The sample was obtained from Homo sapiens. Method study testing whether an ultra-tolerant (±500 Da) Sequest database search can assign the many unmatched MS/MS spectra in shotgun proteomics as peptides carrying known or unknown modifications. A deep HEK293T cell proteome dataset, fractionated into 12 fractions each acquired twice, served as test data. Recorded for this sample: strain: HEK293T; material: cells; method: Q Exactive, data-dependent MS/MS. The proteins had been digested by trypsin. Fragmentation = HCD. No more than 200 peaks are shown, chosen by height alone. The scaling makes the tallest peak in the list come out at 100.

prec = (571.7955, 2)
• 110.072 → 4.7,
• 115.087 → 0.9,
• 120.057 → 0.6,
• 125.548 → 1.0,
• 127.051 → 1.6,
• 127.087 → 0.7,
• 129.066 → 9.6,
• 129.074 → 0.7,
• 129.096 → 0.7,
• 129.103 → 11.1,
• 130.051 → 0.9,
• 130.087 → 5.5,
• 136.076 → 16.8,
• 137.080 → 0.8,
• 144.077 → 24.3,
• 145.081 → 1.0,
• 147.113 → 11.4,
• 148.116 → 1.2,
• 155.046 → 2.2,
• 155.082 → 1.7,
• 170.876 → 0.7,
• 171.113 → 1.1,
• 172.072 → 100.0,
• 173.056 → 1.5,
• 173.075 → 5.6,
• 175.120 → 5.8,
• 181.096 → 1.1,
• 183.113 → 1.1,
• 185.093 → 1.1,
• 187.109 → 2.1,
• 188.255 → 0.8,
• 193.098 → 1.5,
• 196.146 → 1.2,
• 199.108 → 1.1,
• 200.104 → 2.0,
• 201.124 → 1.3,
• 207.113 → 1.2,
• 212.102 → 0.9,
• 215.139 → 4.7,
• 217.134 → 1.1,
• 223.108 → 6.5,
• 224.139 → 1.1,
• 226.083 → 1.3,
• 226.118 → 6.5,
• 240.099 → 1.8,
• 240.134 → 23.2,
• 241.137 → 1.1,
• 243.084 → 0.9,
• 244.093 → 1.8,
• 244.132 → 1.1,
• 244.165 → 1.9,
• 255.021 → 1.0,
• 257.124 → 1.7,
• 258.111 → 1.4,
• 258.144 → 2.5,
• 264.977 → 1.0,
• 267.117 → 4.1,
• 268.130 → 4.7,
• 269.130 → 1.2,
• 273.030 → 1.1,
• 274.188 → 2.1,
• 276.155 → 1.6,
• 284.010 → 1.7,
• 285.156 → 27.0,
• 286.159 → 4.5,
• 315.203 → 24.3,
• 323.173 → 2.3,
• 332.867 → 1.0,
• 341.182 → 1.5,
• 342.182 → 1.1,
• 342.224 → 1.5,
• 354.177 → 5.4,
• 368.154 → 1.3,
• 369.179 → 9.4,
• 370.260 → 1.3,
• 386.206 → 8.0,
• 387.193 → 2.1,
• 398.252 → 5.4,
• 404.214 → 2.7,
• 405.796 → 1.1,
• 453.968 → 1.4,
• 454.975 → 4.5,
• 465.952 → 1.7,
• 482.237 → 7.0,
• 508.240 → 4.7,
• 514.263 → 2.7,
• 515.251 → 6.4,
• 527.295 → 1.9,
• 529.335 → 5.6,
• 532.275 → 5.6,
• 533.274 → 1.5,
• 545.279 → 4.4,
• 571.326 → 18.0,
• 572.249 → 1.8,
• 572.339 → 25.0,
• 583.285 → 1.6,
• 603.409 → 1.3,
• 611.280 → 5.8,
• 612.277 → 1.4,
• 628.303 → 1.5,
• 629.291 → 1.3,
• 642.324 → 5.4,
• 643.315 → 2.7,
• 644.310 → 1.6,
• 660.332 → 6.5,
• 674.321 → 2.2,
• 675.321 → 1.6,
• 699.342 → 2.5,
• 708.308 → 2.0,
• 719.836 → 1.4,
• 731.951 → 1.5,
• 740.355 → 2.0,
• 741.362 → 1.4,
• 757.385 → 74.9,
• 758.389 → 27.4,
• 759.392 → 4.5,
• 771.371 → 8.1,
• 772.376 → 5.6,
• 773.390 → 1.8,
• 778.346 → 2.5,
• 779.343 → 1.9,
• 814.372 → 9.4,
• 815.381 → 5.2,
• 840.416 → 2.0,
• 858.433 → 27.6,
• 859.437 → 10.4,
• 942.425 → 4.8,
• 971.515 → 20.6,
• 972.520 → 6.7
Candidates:
1. [Carbamyl]-QITPQQQEK (very strong)
Elemental formula: C47H79N15O18
Theoretical neutral mass: 1141.5728 Da
Precursor mass error: +3.2 ppm
Intensity explained: 62%
Protein: DNA-dependent protein kinase catalytic subunit (PRKDC, P78527)
Position in protein: 1043-1051
Precursor neutral mass: 1141.576 Da
Marked peaks: y1 (147.113), y2 (276.155), y3 (404.214), y4 (532.275), y5 (660.332), y6 (757.385), y7 (858.433), y8 (971.515), b1 (172.072), b2 (285.156), b3 (386.206), y1-H2O (129.103), y1-NH3 (130.087), y2-H2O (258.144), y4-H2O (514.263), y4-NH3 (515.251), y5-H2O (642.324), y6-NH3 (740.355), y7-H2O (840.416), b2-NH3 (268.130), b3-NH3 (369.179), a1 (144.077), int(TP-CO) (171.113), int(TP-H2O) (181.096), int(TP) (199.108), int(IT) (215.139), int(PQ) (226.118), int(QE-H2O) (240.099), int(QQ) (257.124), int(QE) (258.111), int(PQQ) (354.177), int(PQQQ) (482.237), int(PQQQE) (611.280), a1 isotope (145.081), y1 isotope (148.116), b1 isotope (173.075), b2-NH3 isotope (269.130), b2 isotope (286.159), y4 isotope (533.274), int(PQQQE) isotope (612.277), y6-NH3 isotope (741.362), y6 isotope (758.389), y6 2nd isotope (759.392), y7 isotope (859.437), y8 isotope (972.520)